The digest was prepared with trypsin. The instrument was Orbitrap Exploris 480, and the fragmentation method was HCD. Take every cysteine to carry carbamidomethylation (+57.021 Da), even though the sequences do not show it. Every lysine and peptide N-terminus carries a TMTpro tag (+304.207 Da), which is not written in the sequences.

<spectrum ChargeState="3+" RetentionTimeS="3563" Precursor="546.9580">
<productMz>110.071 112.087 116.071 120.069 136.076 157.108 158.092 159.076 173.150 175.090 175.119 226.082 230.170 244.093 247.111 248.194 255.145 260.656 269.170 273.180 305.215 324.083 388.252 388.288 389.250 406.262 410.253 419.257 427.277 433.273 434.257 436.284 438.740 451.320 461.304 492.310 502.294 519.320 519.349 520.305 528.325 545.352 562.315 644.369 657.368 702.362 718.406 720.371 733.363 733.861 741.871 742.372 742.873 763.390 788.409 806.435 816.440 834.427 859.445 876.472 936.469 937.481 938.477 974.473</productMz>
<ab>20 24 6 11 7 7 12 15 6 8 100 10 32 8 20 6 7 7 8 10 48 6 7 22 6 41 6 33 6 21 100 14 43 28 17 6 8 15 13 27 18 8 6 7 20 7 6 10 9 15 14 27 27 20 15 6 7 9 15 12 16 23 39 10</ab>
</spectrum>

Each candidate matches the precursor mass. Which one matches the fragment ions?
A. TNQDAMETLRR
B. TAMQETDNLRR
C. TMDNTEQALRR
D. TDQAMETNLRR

Option A: TNQDAMETLRR. Matched b and y fragment ions: 9 for A, 2 for B, 2 for C and 3 for D.

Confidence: 0.99
Peaks accounted for:
mz,ion
112.09,Imm-R-NH3
157.11,y1-H2O
158.09,y1-NH3
175.12,y1
273.18,y4 2+
305.22,whole tag
406.26,b1
427.28,y3-NH3
438.74,y7 2+
492.31,a2
502.29,b2-H2O
520.31,b2
528.33,y4-NH3
545.35,y4
657.37,y5-NH3
763.39,b4
788.41,y6-NH3
806.44,a5
834.43,b5
859.45,y7-NH3
876.47,y7
974.47,y8-NH3